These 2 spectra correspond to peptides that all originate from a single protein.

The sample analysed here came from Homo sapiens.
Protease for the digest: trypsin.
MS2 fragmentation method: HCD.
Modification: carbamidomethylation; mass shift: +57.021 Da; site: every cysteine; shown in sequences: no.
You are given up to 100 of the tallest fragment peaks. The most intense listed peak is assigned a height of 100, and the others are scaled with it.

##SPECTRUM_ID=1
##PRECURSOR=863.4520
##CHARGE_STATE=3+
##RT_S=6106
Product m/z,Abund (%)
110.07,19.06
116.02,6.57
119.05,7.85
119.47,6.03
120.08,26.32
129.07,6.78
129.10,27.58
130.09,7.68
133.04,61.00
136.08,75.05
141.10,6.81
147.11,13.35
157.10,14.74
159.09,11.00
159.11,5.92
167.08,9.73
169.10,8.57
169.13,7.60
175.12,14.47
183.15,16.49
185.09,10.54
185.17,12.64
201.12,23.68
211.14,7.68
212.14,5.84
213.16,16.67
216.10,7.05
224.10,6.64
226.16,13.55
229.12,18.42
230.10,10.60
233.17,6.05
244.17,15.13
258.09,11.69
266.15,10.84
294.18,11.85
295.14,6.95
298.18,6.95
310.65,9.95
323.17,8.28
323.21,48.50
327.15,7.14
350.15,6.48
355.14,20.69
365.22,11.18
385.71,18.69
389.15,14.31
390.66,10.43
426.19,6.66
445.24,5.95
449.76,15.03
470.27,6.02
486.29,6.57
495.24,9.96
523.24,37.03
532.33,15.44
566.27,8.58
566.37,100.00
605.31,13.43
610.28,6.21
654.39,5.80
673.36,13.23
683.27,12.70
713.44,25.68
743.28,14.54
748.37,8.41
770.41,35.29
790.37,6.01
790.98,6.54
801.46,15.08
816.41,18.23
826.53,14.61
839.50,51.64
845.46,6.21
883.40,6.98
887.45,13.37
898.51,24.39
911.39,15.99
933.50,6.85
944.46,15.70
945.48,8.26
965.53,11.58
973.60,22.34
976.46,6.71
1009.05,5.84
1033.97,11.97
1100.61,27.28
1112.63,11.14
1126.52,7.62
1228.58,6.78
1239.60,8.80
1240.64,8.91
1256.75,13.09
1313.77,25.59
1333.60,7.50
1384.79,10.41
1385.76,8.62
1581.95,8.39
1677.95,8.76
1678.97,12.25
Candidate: VECPPCPAPPVAGPSVFLFPPKPK - 0.99
Fragment annotation: 566.37 [y5], 133.04 [imm(C(cam))], 839.50 [y16++], 323.21 [int(PPK)], 523.24 [int(PPCPA)], 129.10 [y1-H2O], 1100.61 [y21++], 120.08 [imm(F)], 713.44 [y6], 1313.77 [y12], 201.12 [a2], 973.60 [y8], 355.14 [int(CPP)], 229.12 [b2], 911.39 [b8], 244.17 [y2], 826.53 [y7], 743.28 [b6], 389.15 [b3], 226.16 [y2-H2O], 147.11 [y1], 1256.75 [y11], 294.18 [int(PPV)], 365.22 [int(APPV)], 266.15 [int(PAP)], 1384.79 [y13], 1677.95 [y16], 130.09 [y1-NH3], 426.19 [int(PCPA)], 790.98 [y15++]

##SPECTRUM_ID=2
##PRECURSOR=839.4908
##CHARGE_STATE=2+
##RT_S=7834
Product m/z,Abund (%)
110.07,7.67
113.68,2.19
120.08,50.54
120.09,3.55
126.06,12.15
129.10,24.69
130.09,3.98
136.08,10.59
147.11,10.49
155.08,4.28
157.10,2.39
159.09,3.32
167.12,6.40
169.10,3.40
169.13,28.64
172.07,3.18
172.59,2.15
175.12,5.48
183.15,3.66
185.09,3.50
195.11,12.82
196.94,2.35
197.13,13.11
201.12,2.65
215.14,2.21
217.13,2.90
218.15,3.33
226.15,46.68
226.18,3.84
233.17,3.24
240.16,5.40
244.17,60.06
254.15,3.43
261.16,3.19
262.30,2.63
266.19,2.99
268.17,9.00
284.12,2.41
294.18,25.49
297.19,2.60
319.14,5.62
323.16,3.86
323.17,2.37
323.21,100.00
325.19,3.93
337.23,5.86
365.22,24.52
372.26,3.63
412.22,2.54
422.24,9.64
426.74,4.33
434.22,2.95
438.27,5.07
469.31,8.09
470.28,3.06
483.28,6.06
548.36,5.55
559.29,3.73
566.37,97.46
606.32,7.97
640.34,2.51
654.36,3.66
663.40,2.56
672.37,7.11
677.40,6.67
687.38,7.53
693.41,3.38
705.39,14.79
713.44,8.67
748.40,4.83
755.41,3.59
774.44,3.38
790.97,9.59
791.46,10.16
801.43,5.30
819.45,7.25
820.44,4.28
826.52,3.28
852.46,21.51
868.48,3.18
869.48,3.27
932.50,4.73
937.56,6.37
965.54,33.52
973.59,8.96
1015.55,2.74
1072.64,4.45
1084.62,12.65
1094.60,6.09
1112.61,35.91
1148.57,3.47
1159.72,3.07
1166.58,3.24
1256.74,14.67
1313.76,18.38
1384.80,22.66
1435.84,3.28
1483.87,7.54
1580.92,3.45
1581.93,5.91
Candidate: PPVAGPSVFLFPPKPK - 0.99
Fragment annotation: 323.21 [int(PPK)], 566.37 [y5], 244.17 [y2], 120.08 [imm(F)], 226.15 [y2-H2O], 1112.61 [b11], 965.54 [b10], 169.13 [int(PV-CO)], 294.18 [b3], 129.10 [y1-H2O], 365.22 [b4], 1384.80 [y13], 852.46 [b9], 1313.76 [y12], 705.39 [b8], 1256.74 [y11], 197.13 [int(PV)], 195.11 [b2], 1084.62 [a11], 147.11 [y1], 422.24 [b5], 790.97 [y15++], 268.17 [int(PVA)], 973.59 [y8], 713.44 [y6], 469.31 [y4], 606.32 [b7], 1483.87 [y14], 687.38 [b8-H2O], 677.40 [a8], 167.12 [a2], 1094.60 [b11-H2O], 1581.93 [y15 M+1], 337.23 [a4], 1072.64 [y9], 155.08 [int(GP)], 130.09 [y1-NH3], 325.19 [int(PVAG)], 372.26 [y3], 185.09 [int(PS)], 1580.92 [y15], 826.52 [y7], 233.17 [int(FL-CO)], 261.16 [int(FL)], 266.19 [a3], 157.10 [int(PS-CO)]

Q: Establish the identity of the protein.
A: Immunoglobulin heavy constant gamma 2 (IGHG2, P01859).

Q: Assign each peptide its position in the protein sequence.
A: VECPPCPAPPVAGPSVFLFPPKPK (104-127), PPVAGPSVFLFPPKPK (112-127).

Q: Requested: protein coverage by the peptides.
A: The peptides cover 24 of the 395 residues, i.e. 6%.